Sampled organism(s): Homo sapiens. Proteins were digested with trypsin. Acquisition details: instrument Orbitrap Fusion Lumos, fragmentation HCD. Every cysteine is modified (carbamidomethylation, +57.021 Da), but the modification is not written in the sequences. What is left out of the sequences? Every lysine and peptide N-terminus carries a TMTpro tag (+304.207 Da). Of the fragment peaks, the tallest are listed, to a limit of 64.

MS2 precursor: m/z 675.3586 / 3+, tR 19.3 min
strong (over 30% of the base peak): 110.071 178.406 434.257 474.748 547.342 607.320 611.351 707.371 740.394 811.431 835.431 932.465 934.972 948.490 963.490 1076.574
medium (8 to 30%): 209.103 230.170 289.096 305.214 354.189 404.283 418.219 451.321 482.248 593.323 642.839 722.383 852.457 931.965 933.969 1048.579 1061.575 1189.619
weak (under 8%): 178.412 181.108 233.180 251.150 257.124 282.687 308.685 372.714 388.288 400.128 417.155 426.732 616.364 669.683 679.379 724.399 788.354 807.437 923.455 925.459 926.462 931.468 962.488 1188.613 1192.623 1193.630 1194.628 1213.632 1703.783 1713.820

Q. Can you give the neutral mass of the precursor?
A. 2023.054 Da, obtained as 3 × (m/z − 1.00728).

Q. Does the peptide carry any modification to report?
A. Negative.

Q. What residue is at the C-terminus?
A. K (lysine).

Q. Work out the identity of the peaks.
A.
451.32: y1
611.35: y2
740.39: y3
811.43: y4
948.49: y5
474.75: y5++
1061.58: y6
434.26: b1
547.34: b2
707.37: b3
835.43: b4
963.49: b5
1076.57: b6
1213.63: b7
607.32: b7++
642.84: b8++
722.38: y3-H2O
931.47: y5-NH3
679.38: a3
807.44: a4
1048.58: a6
669.68: precursor-NH3+++
181.11: int HA-CO
209.10: int HA
251.15: int IH
257.12: int QQ
289.10: int CQ
417.16: int CQQ
110.07: H immonium
305.21: tag ion

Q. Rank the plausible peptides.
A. ELCQQIHAECK - secure

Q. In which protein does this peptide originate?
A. ATP-dependent RNA helicase DDX42 (DDX42, Q86XP3), residues 337 to 347.

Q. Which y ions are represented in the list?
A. y1, y2, y3, y4, y5 and y6.

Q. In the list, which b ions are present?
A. b1, b2, b3, b4, b5, b6, b7 and b8.